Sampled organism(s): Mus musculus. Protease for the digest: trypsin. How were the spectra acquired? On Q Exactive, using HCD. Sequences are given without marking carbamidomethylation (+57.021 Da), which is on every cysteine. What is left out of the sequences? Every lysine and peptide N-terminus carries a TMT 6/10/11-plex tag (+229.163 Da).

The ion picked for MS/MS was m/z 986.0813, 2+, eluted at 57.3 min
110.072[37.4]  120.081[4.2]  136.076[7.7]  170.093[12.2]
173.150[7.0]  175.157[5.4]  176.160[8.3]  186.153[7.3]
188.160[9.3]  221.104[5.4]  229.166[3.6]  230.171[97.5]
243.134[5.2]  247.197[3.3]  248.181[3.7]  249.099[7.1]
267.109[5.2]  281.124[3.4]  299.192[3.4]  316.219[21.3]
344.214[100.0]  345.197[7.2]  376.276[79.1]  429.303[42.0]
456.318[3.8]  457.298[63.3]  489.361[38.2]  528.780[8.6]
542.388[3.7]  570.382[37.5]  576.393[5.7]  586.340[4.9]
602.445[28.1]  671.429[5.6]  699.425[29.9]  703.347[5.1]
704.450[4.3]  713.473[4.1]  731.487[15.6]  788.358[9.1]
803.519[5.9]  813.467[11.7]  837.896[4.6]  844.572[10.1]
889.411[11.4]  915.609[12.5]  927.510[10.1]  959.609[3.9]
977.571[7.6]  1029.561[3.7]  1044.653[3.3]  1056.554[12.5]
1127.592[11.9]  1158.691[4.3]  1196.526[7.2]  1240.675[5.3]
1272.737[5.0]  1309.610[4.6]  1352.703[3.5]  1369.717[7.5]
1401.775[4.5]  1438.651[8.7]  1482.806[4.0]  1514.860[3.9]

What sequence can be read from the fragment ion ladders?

Precursor m/z = 986.0813, charge = 2+, neutral mass = 1970.148 Da.

Beginning at water plus a proton (19.018), read the y ions from the C-terminus:
y1 376.276: +357.258 = K(+229.16)
y2 489.361: +113.085 = L/I
y3 602.445: +113.084 = L/I
y4 731.487: +129.042 = E
y5 844.572: +113.085 = L/I
y6 915.609: +71.037 = A
y7 1044.653: +129.044 = E
y8 1158.691: +114.038 = N
y9 1272.737: +114.046 = N
y10 1401.775: +129.038 = E
y11 1514.860: +113.085 = L/I
Last y ion to whole peptide (MH+): 456.30 = tentatively A + R, or L/I + N, or Q + V, after taking off the terminal +229.16, order unknown

b ladder (N-terminus first), start = proton (1.007):
b1 344.214: +343.207 = N with the terminal +229.16
b2 457.298: +113.084 = L/I
b3 570.382: +113.084 = L/I
b4 699.425: +129.043 = E
b5 813.467: +114.042 = N
b6 927.510: +114.043 = N
b7 1056.554: +129.044 = E
b8 1127.592: +71.038 = A
b9 1240.675: +113.083 = L/I
b10 1369.717: +129.042 = E
b11 1482.806: +113.089 = L/I
Subtract the last b ion from the whole peptide (MH+, less water): 470.34 = tentatively K(+229.16) + L/I, order unknown

The peptide matched here is NILENNEALELLK; its mass is calculated as 1970.145 Da. The ladders do not distinguish L from I.

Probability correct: 99%
Annotated peaks: 376.276 -> y1, 489.361 -> y2, 602.445 -> y3, 731.487 -> y4, 844.572 -> y5, 915.609 -> y6, 1044.653 -> y7, 1158.691 -> y8, 1272.737 -> y9, 1401.775 -> y10, 1514.860 -> y11, 344.214 -> b1, 457.298 -> b2, 570.382 -> b3, 699.425 -> b4, 813.467 -> b5, 927.510 -> b6, 1056.554 -> b7, 1127.592 -> b8, 1240.675 -> b9, 1369.717 -> b10, 1482.806 -> b11, 713.473 -> y4-H2O, 1352.703 -> b10-NH3, 316.219 -> a1, 429.303 -> a2, 542.388 -> a3, 671.429 -> a4, 977.571 -> parent-NH3 2+, 243.134 -> LE internal, 230.171 -> tag ion